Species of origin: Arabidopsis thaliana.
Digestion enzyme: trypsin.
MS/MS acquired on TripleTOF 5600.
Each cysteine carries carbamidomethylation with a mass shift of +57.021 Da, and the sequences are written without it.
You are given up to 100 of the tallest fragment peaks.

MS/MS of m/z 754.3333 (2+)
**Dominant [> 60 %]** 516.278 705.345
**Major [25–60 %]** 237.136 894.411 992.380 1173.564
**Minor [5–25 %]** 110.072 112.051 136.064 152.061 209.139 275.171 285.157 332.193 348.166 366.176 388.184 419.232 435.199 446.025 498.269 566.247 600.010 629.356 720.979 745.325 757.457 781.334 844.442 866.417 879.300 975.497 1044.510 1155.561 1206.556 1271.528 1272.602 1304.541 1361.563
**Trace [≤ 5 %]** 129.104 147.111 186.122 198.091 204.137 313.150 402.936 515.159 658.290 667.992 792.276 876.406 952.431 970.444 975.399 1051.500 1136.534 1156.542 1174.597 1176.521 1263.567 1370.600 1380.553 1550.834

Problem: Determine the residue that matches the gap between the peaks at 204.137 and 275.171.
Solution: They sit 71.034 apart, and that matches alanine (A) (residue mass 71.037).

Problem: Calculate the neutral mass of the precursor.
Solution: The expression (m/z − 1.00728) × 2 evaluates to 1506.652 Da.

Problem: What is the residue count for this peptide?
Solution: The peptide has 14 residues.

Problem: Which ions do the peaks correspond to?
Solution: 705.345 prec-H3PO4++ | 516.278 y6 | 894.411 b8-H3PO4 | 992.380 b8 | 1173.564 y12-H3PO4 | 237.136 b2 | 209.139 a2 | 629.356 y7 | 879.300 b7 | 498.269 y6-H2O | 781.334 b7-H3PO4 | 566.247 b5-H3PO4 | 844.442 y9 | 332.193 y4 | 1272.602 y13-H3PO4 | 110.072 Imm-H | 275.171 y3 | 435.199 b4-H3PO4 | 745.325 prec-H2O++ | 1271.528 y12 | 366.176 b3 | 419.232 y5 | 348.166 b3-H2O | 975.497 y10 | 1206.556 b12-H3PO4 | 1304.541 b12 | 1361.563 b13 | 1044.510 y11-H3PO4 | 129.104 y1-H2O | 186.122 y2-H2O | 204.137 y2 | 313.150 PSGA internal | 1370.600 y13 | 515.159 b4-H2O | 147.111 y1 | 1263.567 b13-H3PO4

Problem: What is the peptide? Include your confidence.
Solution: HVES[Phospho]MSQLPSGAGK (firm)

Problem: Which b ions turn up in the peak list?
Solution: b2, b3, b7, b8, b12 and b13.

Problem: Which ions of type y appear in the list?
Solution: y1, y2, y3, y4, y5, y6, y7, y9, y10, y12 and y13.

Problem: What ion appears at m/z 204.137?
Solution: m/z 204.137 is due to y2, that is, the last 2 residues (GK), charge 1+.

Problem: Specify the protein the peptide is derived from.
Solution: Acetyl-coenzyme A synthetase, chloroplastic/glyoxysomal (ACS, B9DGD6), residues 58 to 71; it is shared, with other genes numbering 3.